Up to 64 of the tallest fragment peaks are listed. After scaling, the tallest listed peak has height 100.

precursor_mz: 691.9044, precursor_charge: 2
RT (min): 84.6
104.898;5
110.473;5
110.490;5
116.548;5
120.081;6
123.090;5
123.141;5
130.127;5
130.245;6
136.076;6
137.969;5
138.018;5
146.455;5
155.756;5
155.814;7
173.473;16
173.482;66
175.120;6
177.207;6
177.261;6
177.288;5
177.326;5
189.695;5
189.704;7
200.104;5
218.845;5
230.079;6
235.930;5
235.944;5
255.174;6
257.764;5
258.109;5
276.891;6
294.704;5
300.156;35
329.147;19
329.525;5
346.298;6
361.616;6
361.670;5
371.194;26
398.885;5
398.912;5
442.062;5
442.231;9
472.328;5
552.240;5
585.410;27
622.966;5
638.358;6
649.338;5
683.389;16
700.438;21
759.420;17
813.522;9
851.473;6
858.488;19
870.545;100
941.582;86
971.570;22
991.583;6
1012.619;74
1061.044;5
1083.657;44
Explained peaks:
175.120 → y1
200.104 → int(AAG)
300.156 → b3
371.194 → b4
442.231 → b5
472.328 → y4
585.410 → y5
683.389 → precursor-NH3²⁺
700.438 → y6
813.522 → y7
870.545 → y8
941.582 → y9
1012.619 → y10
1083.657 → y11
Match: ADIAAAGLDLVVVR, probability 0.99
Modified residues: none | Chemical formula: C61H107N17O19 | Calculated monoisotopic mass: 1381.7929 Da | Cleavages seen: 9 of 13 | Source protein: 3-isopropylmalate dehydrogenase (leuB, Q726X1) | Precursor neutral mass: 1381.794 Da | Residues whose order the peaks leave open: A1-I3

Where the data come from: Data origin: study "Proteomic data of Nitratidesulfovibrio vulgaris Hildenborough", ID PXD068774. Sample source (organism): Nitratidesulfovibrio vulgaris str. Hildenborough. Conditions of this sample: strain: Hildenborough DSM 644; material: whole cell pellet; treatment: no sulfamethoxazole; dose: 0 µM; medium: hydrogen, acetate, sulfate; time: day 31, late stationary phase; extract: tryptic digest of crude extract. The digest was prepared with trypsin. Fragmentation by HCD; spectra measured on Orbitrap Fusion.